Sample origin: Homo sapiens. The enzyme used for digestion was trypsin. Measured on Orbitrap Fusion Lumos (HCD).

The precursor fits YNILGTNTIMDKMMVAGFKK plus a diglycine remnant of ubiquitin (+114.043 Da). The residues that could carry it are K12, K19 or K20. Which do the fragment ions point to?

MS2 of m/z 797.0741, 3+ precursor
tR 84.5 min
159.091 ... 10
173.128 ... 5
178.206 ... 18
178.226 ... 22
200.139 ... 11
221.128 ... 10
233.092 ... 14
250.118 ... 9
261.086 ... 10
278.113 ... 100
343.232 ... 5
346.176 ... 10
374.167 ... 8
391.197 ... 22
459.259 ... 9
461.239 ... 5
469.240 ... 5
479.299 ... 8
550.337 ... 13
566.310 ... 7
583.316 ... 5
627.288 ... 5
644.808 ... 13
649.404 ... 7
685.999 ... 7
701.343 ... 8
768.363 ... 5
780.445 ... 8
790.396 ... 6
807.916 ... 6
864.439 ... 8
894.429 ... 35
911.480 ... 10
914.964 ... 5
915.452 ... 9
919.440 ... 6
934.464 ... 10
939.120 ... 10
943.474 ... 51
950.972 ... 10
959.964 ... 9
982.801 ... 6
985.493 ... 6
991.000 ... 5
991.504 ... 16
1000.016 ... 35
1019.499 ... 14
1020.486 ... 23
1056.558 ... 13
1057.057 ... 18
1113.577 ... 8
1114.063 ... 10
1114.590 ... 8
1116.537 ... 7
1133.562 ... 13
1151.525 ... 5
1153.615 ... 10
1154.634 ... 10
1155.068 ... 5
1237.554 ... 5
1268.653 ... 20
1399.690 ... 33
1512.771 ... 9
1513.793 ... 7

Fits K12, not K19: y5 at 550.337, y7 at 780.445 and y8 at 911.480. The assignment to K12 agrees with y5 at 550.337, y7 at 780.445 and y8 at 911.480, while the assignment to K20 does not. The peptide is YNILGTNTIMDK(gg)MMVAGFKK, with the modification on K12.

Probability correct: 99%
Assignments:
* 250.118 = a2
* 261.086 = b2-17
* 278.113 = b2
* 374.167 = int GTNT
* 391.197 = b3
* 479.299 = y4
* 550.337 = y5
* 649.404 = y6
* 780.445 = y7
* 864.439 = y14(2+)
* 911.480 = y8
* 914.964 = y15(2+)
* 934.464 = y16-18(2+)
* 943.474 = y16(2+)
* 991.000 = y17-18(2+)
* 991.504 = y17-17(2+)
* 1000.016 = y17(2+)
* 1056.558 = y18(2+)
* 1057.057 = y18(2+) M+1
* 1113.577 = y19(2+)
* 1153.615 = y9
* 1268.653 = y10
* 1399.690 = y11
* 1512.771 = y12